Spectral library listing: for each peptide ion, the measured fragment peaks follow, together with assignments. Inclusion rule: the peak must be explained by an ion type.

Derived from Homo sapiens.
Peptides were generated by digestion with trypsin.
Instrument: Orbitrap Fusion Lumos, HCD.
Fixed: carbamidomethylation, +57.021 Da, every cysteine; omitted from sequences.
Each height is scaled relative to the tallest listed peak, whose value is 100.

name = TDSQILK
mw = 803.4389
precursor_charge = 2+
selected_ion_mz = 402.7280
Peak m/z;Intensity;Ion
129.103;100;y1-H2O
130.087;50;y1-NH3
147.113;92;y1
189.087;73;a2
199.072;16;b2-H2O
217.082;62;b2
242.187;11;y2-H2O
260.198;91;y2
313.115;38;int DSQ-H2O
329.183;65;int SQI
331.125;48;int DSQ
373.282;36;y3
414.161;19;b4-H2O
432.173;9;b4
444.211;30;int DSQI
484.316;15;y4-NH3
501.342;8;y4
588.373;89;y5
685.391;15;y6-H2O
703.400;65;y6
Est. probability: 99%

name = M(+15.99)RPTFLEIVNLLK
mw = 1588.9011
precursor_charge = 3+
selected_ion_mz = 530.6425
Peak m/z;Intensity;Ion
120.081;21;Imm-F
129.103;2;y1-H2O
130.087;3;y1-NH3
147.113;7;y1
185.165;3;int IV-CO
200.140;2;int NL-CO
213.161;2;int IV
214.119;7;int VN
215.140;7;int LE-CO
228.135;3;int NL
243.135;9;int LE
260.197;9;y2
304.145;3;b2
316.155;2;b5-H2O++
325.160;2;b5++
327.203;17;int IVN
341.219;3;int NLL
350.244;2;y6++
373.282;7;y3
381.703;5;b6++
440.288;8;int IVNL
446.224;6;b7++
456.243;3;int EIVN
484.235;8;b4-H2O
487.325;22;y4
502.245;20;b4
502.766;2;b8++
552.305;3;b9++
585.317;9;b5-CH4SO
586.395;45;y5
621.320;14;a5
631.301;2;b5-H2O
649.314;100;b5
698.402;5;b6-CH4SO
699.480;46;y6
734.406;6;a6
762.399;30;b6
810.511;11;y7-H2O
827.443;7;b7-CH4SO
828.523;50;y7
863.448;2;a7
891.442;38;b7
941.607;8;y8
1004.524;5;b8
Est. probability: 99%

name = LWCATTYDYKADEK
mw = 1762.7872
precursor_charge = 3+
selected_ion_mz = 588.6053
Peak m/z;Intensity;Ion
129.103;100;y1-H2O
130.086;32;y1-NH3
133.043;18;Imm-C(cam)
136.076;77;Imm-Y
147.113;57;y1
159.092;34;Imm-W
187.088;20;y3-H2O++
258.147;27;y2-H2O
272.176;42;a2
276.157;25;y2
300.170;18;b2
333.123;16;int CAT
732.825;22;y12++
753.380;22;y6
817.358;66;y13-NH3++
868.412;18;y7
1031.474;20;y8
1132.512;17;y9
1233.573;23;y10
Est. probability: 99%

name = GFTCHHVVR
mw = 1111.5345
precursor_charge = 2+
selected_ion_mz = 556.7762
Peak m/z;Intensity;Ion
110.072;25;Imm-H
120.081;38;Imm-F
133.043;11;Imm-C(cam)
158.093;6;y1-NH3
175.119;63;y1
177.103;67;a2
205.098;30;b2
274.188;28;y2
288.135;8;b3-H2O
306.146;17;b3
324.191;24;y5++
373.255;45;y3
395.698;6;y6-NH3++
404.207;30;y6++
445.725;17;y7-H2O++
448.166;6;b4-H2O
454.731;87;y7++
493.284;8;y4-NH3
510.316;100;y4
528.267;26;y8++
547.775;33;precursor-H2O++
575.239;22;a5
603.237;14;b5
647.375;75;y5
712.300;14;a6
740.293;19;b6
807.406;63;y6
839.361;19;b7
908.454;56;y7
938.434;14;b8
Est. probability: 99%

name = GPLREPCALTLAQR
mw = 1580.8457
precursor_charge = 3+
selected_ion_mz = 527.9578
Peak m/z;Intensity;Ion
127.087;11;a2
133.044;8;Imm-C(cam)
155.082;9;b2
157.134;11;int AL-CO
175.119;36;y1
185.128;7;int AL
187.145;15;int LT-CO
197.129;10;int LT-H2O
215.140;15;int LT
286.148;7;y2-NH3
374.216;37;y3
405.700;9;b7++
424.268;8;b4
441.219;22;b8++
487.300;42;y4
521.949;7;precursor-H2O+++
553.316;13;b5
588.349;100;y5
701.438;32;y6
714.400;18;y12++
772.471;21;y7
810.395;17;b7
853.437;20;a8
881.434;37;b8
Est. probability: 99%